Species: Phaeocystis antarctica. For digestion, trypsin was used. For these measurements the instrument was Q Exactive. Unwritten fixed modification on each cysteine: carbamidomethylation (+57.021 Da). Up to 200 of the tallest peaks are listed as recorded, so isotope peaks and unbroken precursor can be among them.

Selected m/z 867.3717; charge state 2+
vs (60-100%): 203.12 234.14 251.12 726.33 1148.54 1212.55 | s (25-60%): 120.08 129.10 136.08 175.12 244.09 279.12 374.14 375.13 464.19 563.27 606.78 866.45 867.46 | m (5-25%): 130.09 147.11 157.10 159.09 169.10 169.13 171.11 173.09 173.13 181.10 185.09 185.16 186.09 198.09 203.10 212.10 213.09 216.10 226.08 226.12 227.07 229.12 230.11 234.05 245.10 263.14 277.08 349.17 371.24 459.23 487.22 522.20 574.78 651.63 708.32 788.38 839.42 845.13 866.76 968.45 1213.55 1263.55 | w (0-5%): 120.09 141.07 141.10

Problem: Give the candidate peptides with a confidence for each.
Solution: FMQDPM[Oxidation]EIYVDDSK, probability 99%

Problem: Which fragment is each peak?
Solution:
m/z 251.12: a2
m/z 1148.54: y10-CH4SO
m/z 1212.55: y10
m/z 726.33: y6
m/z 234.14: y2
m/z 120.08: imm(F)
m/z 244.09: QD internal
m/z 606.78: y10++
m/z 374.14: PM[Oxidation]E internal
m/z 464.19: y4
m/z 129.10: y1-H2O
m/z 136.08: imm(Y)
m/z 279.12: b2
m/z 375.13: MQD internal
m/z 563.27: y5
m/z 245.10: PM[Oxidation] internal
m/z 968.45: y8
m/z 147.11: y1
m/z 839.42: y7
m/z 349.17: y3
m/z 574.78: y10-CH4SO++
m/z 1213.55: y10 13C
m/z 185.09: DP-CO internal
m/z 213.09: DP internal
m/z 708.32: y6-H2O
m/z 522.20: b4
m/z 216.10: QD-CO internal
m/z 277.08: M[Oxidation]E internal
m/z 130.09: y1-NH3
m/z 263.14: YV internal

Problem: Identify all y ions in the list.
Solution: y1, y2, y3, y4, y5, y6, y7, y8 and y10.

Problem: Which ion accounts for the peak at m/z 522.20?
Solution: The signal at m/z 522.20 is annotated b4: the first 4 residues (FMQD), charge 1+.